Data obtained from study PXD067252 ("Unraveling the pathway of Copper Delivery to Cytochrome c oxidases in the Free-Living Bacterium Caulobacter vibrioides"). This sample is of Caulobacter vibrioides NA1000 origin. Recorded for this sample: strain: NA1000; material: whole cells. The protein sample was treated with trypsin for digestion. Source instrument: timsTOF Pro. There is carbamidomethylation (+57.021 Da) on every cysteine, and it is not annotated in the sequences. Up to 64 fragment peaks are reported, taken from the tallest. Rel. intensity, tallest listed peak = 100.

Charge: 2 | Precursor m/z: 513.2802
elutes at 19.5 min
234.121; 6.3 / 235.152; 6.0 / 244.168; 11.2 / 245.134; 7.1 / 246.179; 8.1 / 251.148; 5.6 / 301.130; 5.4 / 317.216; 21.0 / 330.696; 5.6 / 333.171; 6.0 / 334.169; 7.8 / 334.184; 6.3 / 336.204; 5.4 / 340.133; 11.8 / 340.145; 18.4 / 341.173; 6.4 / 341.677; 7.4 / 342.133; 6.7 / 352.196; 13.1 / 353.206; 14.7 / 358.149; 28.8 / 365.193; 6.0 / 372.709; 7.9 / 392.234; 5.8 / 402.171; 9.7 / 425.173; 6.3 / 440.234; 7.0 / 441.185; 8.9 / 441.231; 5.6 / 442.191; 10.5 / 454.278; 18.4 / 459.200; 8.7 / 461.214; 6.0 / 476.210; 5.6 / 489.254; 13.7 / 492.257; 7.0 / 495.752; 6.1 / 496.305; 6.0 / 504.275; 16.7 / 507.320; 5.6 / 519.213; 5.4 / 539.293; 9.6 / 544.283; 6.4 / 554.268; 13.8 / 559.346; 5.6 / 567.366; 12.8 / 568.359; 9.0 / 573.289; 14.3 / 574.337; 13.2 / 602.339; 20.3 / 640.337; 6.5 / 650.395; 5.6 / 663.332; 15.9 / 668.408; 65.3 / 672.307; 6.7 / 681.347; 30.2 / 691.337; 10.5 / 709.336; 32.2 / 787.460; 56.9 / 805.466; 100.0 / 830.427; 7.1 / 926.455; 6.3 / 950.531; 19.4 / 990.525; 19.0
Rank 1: GYHTIHLGK [99%]
Precursor mass error: +0.4 ppm
Explained intensity: 59%
Backbone bonds with an ion: 6 of 8
Protein match: Arylsulfatase family protein (CCNA_01230, A0A0H3C7G1)
Position in protein: 191-199
Taxon: Caulobacter vibrioides
Residues the ladder does not order: G1-Y2, L7-G8
Assigned peaks: y3 +LGK 317.216; y4 +H 454.278; y5 +I 567.366; y6 +T 668.408; y7 +H 805.466; b3 +GYH 358.149; b4 +T 459.200; b6 +IH 709.336; b8(2+) +LG 440.234; y6-H2O 650.395; y7-H2O 787.460; y8-H2O 950.531; b3-H2O 340.145; b4-H2O 441.185; b5-H2O 554.268; b6-H2O 691.337; a6 681.347; parent-H2O(2+) 504.275; internal-IH 251.148; internal-YH 301.130; internal-HTI 352.196; internal-HTIH 489.254